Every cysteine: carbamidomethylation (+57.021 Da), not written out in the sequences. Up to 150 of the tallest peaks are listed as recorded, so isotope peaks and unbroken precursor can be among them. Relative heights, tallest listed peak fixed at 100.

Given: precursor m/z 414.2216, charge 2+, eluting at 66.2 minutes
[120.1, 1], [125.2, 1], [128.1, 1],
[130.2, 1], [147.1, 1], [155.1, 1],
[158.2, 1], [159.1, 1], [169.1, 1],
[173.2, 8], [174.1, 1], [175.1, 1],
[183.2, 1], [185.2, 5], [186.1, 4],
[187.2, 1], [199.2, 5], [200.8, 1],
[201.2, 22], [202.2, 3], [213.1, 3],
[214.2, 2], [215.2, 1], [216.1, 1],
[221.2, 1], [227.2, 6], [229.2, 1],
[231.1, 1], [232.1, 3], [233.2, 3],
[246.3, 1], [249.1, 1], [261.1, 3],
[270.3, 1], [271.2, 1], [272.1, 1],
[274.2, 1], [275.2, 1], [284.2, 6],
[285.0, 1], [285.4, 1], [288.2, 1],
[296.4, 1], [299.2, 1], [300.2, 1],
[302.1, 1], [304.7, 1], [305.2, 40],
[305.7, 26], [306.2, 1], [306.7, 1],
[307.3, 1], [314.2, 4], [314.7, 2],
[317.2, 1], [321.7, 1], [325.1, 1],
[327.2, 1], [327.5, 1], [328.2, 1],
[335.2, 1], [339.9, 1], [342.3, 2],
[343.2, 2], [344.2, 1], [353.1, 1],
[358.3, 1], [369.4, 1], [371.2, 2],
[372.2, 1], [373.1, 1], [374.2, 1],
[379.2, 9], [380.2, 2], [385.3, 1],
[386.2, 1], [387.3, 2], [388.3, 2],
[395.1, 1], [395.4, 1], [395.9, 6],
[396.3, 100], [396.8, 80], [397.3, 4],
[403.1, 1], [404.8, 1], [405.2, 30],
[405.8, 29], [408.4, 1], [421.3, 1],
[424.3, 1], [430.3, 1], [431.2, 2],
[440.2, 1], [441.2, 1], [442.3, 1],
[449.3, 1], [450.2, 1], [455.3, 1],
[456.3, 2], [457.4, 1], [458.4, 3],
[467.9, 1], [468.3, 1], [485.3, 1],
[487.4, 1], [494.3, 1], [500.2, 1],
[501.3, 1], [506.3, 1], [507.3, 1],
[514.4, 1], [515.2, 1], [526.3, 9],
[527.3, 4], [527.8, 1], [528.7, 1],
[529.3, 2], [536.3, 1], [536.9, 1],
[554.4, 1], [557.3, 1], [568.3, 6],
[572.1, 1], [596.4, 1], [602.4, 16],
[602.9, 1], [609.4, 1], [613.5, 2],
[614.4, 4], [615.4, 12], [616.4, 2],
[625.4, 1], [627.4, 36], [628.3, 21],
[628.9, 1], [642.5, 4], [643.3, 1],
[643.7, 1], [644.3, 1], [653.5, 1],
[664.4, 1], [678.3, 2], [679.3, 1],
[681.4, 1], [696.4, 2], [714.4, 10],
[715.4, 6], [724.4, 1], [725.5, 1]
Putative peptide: ISTFFGR
Reliability: near certain, 99%
Formula: C39H58N10O10; Monoisotopic mass: 826.4337 Da; Precursor error: -6.1 ppm; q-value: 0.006; Precursor neutral mass: 826.429 Da; Order taken from the database: G6-R7
Fragment annotation: 232.1 = y2, 379.2 = y3, 526.3 = y4, 627.4 = y5, 314.2 = y5^2+, 714.4 = y6, 201.2 = b2, 305.2 = y5-H2O^2+, 284.2 = b3-H2O, 173.2 = a2, 405.2 = p-H2O^2+, 380.2 = y3 13C, 527.3 = y4 13C, 715.4 = y6 13C

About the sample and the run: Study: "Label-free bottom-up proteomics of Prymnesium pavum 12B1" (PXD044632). The sample originates from Prymnesium parvum. The sample: strain: 12B1; material: lyophilized cell pellet; extract: tryptic peptides (urea/SDS lysate). Enzyme: trypsin. Acquisition details: instrument Orbitrap Fusion, fragmentation CID. MS2 resolution: low (0.5 m/z tolerance).